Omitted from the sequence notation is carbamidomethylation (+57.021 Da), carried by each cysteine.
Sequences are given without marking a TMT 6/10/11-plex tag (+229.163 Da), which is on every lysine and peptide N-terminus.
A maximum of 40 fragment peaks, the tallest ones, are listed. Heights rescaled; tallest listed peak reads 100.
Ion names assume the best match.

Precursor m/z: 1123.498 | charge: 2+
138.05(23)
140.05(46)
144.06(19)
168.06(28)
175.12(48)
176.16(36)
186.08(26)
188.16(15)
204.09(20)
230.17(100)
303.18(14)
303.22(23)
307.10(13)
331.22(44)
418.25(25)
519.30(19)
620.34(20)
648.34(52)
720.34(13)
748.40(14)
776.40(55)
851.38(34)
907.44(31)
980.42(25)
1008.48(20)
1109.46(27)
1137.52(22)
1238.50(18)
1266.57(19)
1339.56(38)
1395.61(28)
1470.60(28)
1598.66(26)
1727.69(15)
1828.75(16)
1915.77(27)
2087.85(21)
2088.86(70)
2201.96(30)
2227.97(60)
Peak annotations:
175.12  y1
230.17  cleaved tag
303.18  y3
303.22  a1
331.22  b1
418.25  b2
519.30  b3
620.34  a4
648.34  b4
720.34  y7
748.40  a5
776.40  b5
851.38  y8
907.44  b6
980.42  y9
1008.48  b7
1109.46  y10
1137.52  b8
1238.50  y11
1266.57  b9
1339.56  y12
1395.61  b10
1470.60  y13
1598.66  y14
1727.69  y15
1828.75  y16
1915.77  y17
Proposed sequence: TSTEQMTEEEMSQMAGAR [0.99]
Modified residues: only the fixed ones
Molecular formula: C85[13C]4H149N24[15N]O36S3
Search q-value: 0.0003
Source protein: L-fucose kinase (NEMVEDRAFT_v1g168454, A7SAS0)
Position in protein: 301-318
Order not fixed by the main ion series: S12-A15, G16-A17

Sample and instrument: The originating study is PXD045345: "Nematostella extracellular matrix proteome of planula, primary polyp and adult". Species: Nematostella vectensis. Sample details: material: decellularized mesoglea (extracellular matrix). Protein digestion was performed with trypsin. For these measurements the instrument was Q Exactive.